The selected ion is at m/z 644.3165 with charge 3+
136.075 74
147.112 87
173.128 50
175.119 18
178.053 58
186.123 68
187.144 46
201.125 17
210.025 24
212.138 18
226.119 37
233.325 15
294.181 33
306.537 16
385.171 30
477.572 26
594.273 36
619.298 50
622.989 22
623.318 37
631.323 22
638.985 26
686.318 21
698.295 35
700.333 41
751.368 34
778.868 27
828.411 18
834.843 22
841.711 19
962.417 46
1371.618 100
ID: KM(ox)VGKPSPQFDYENFK
Estimated confidence: very high
Molecular formula: C88H131N21O26S
Calculated monoisotopic mass: 1929.9295 Da
Precursor mass error: -0.9 ppm
Share of listed intensity explained: 52%
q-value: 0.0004
Source protein: Thiol-disulfide isomerase or thioredoxin (SAMN05444388_101701, A0A1M5H5D7)
Protein positions: 188-203
Protein's organism: Flavobacterium johnsoniae
Order not shown by the fragments: K1-M2, G4-K5, P6-S7, P8-Q9, F10-D11, Y12-N14
Explained peaks:
136.075 74 imm. Y
147.112 87 y1
173.128 50 unassigned
175.119 18 unassigned
178.053 58 unassigned
186.123 68 int. GK
187.144 46 unassigned
201.125 17 unassigned
210.025 24 unassigned
212.138 18 b2-CH4SO
226.119 37 int. PQ
233.325 15 unassigned
294.181 33 y2
306.537 16 unassigned
385.171 30 unassigned
477.572 26 unassigned
594.273 36 y9 2+
619.298 50 unassigned
622.989 22 unassigned
623.318 37 unassigned
631.323 22 unassigned
638.985 26 unassigned
686.318 21 y11 2+
698.295 35 unassigned
700.333 41 y5
751.368 34 unassigned
778.868 27 y13 2+
828.411 18 y14 2+
834.843 22 unassigned
841.711 19 unassigned
962.417 46 y7
1371.618 100 y11

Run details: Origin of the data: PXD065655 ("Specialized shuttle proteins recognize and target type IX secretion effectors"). organism=Flavobacterium johnsoniae. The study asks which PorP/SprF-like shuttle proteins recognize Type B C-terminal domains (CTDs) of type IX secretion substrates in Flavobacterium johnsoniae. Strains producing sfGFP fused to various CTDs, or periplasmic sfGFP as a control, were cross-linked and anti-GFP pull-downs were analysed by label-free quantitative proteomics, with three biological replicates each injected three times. Peptides were produced with trypsin as the protease. Source instrument: Q Exactive Plus. Fragment peaks have been charge-reduced to 1+ wherever their charge could be determined.